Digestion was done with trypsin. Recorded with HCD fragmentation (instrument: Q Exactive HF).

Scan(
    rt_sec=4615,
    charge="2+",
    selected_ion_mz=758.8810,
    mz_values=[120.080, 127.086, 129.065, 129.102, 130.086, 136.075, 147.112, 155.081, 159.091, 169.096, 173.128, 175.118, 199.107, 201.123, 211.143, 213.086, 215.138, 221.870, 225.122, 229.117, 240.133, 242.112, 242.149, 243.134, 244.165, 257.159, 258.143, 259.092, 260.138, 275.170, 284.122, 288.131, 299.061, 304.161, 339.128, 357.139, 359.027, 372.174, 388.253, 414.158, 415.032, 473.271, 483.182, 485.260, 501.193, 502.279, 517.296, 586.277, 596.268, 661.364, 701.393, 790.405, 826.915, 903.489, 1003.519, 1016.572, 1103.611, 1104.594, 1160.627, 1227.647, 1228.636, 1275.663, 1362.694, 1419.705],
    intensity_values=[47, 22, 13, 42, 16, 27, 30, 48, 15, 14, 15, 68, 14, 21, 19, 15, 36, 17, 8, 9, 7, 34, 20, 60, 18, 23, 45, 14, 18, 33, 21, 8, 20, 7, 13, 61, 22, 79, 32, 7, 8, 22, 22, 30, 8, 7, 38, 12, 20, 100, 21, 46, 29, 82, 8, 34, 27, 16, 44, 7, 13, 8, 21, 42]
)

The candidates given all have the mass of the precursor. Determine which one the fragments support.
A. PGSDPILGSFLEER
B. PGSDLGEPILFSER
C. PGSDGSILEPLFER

C, i.e. PGSDGSILEPLFER.

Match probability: 0.99
Peak identities:
120.080	immonium F
127.086	a2
155.081	b2
173.128	int(SI-CO)
175.118	y1
201.123	int(SI)
211.143	int(PL)
215.138	int(LE-CO)
225.122	int(LE-H2O)
240.133	int(GSI-H2O)
242.112	b3
243.134	int(LE)
258.143	int(GSI)
304.161	y2
339.128	b4-H2O
357.139	b4
414.158	b5
483.182	b6-H2O
501.193	b6
596.268	b7-H2O
661.364	y5
790.405	y6
903.489	y7
1016.572	y8
1103.611	y9
1160.627	y10
1275.663	y11
1362.694	y12
1419.705	y13